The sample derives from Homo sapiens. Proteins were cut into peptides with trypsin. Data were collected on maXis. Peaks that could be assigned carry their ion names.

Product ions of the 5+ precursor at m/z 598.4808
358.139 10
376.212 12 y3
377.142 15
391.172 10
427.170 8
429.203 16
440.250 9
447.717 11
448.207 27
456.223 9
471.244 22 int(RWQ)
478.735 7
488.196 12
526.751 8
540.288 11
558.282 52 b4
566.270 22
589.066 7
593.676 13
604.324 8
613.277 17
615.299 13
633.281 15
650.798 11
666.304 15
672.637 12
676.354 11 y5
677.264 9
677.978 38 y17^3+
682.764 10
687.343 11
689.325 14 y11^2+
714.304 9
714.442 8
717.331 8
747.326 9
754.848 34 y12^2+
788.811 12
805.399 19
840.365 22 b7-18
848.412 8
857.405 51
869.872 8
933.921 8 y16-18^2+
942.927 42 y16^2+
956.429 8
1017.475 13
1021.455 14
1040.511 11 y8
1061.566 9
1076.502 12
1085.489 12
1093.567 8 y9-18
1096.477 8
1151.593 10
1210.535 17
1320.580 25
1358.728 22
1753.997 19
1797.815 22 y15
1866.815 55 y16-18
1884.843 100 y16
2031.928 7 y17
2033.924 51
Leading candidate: SRWQEGNVFSCSVMHEALHNHYTQK (prob. 60%)
Neutral mass: 2987.368 Da